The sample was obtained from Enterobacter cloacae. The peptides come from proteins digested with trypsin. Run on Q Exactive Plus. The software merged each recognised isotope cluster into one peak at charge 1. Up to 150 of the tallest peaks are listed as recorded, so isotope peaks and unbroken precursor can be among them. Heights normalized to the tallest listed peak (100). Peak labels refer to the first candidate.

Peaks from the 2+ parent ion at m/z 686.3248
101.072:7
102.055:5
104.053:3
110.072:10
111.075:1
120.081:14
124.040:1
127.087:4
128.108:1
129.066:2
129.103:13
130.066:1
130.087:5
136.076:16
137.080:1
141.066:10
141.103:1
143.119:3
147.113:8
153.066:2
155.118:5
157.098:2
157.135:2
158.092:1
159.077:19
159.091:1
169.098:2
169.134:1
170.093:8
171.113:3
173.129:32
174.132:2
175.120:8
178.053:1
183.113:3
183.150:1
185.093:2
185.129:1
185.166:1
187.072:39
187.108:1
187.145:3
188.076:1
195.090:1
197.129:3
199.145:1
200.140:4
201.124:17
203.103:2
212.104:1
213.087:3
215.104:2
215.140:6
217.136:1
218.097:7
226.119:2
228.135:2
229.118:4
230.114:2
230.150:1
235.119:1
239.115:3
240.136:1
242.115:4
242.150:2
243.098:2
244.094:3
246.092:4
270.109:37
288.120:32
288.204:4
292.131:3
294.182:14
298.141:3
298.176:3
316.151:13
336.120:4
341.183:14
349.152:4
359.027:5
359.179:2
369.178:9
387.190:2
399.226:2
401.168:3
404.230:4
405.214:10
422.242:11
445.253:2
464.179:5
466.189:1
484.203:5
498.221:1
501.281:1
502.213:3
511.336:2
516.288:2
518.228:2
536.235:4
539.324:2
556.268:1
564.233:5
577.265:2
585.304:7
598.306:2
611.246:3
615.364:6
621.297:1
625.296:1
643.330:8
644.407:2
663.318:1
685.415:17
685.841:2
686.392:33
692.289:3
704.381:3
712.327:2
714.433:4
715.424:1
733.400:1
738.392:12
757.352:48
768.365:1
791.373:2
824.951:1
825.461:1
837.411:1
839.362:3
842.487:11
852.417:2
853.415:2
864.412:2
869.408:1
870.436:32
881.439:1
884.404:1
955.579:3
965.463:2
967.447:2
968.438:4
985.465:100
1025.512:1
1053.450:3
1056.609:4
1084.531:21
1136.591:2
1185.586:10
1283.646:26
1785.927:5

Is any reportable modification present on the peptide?
No, there is none to report.

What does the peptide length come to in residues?
It has 12 residues.

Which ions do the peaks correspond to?
147.113 -> y1 +K; 294.182 -> y2 +F; 422.242 -> y3 +Q; 585.304 -> y4 +Y; 757.352 -> y6 +DG; 870.436 -> y7 +I; 985.465 -> y8 +D; 1084.531 -> y9 +V; 1185.586 -> y10 +T; 187.072 -> b2 +GE; 288.120 -> b3 +T; 387.190 -> b4 +V; 502.213 -> b5 +D; 129.103 -> y1-H2O; 130.087 -> y1-NH3; 404.230 -> y3-H2O; 405.214 -> y3-NH3; 625.296 -> y5-NH3; 853.415 -> y7-NH3; 967.447 -> y8-H2O; 968.438 -> y8-NH3; 270.109 -> b3-H2O; 369.178 -> b4-H2O; 484.203 -> b5-H2O; 159.077 -> a2; 173.129 -> internal TV-CO; 183.113 -> internal TV-H2O; 187.108 -> internal VD-CO; 201.124 -> internal TV; 215.104 -> internal VD; 229.118 -> internal DI; 292.131 -> internal YQ; 298.141 -> internal TVD-H2O; 316.151 -> internal TVD; 336.120 -> internal DGY; 349.152 -> internal GYQ; 401.168 -> internal DIDG; 464.179 -> internal DGYQ; 101.072 -> imm(Q); 102.055 -> imm(E); 120.081 -> imm(F); 136.076 -> imm(Y); 137.080 -> imm(Y) 13C; 174.132 -> internal TV-CO 13C; 188.076 -> b2 13C

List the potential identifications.
GETVDIDGYQFK
Confidence in the match: firm, 99%

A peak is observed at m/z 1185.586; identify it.
The signal at m/z 1185.586 corresponds to y10, namely the last 10 residues (TVDIDGYQFK), charge 1+.

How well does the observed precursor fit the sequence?
Using the theoretical m/z of 686.3250, one obtains an error of -0.3 ppm.

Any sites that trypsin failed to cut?
Zero.